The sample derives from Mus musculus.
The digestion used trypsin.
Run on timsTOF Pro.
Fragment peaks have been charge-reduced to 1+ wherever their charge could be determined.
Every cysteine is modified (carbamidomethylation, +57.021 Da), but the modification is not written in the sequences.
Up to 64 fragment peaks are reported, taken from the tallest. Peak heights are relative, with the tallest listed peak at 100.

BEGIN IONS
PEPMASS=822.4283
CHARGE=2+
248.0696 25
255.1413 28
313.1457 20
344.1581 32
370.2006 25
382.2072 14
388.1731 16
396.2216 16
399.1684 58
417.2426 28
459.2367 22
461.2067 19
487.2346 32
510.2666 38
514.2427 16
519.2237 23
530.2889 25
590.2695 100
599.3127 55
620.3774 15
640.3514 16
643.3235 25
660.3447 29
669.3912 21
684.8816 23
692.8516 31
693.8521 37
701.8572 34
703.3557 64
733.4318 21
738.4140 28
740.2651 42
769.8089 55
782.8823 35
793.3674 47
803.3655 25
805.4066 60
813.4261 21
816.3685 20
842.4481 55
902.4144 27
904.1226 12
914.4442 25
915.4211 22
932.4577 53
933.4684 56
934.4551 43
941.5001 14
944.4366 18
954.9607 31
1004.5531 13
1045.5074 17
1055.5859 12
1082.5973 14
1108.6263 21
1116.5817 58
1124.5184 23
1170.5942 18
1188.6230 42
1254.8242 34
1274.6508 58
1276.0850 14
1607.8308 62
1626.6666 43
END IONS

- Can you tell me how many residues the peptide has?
  Residues: 15.

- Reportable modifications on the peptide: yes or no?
  No, none to report.

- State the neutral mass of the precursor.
  Neutral mass: 1642.842 Da; formula: (m/z − 1.00728) × 2.

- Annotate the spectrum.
  y2-NH3: 255.14
internal QQS: 344.16
b5-H2O: 510.27
y5: 590.27
b6: 599.31
y13-H2O^2: 692.85
y13^2: 701.86
y6: 703.36
precursor-H2O^2: 813.43
y8-H2O: 914.44
y8: 932.46
y8 isotope: 933.47
b9: 941.50
y10: 1116.58
y11-NH3: 1170.59
y12: 1274.65

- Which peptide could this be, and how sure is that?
  LQQSAALQTLASCPR (prob. 99%)

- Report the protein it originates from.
  Geranylgeranyl transferase type-2 subunit alpha (Rabggta, Q9JHK4), residues 520 to 534.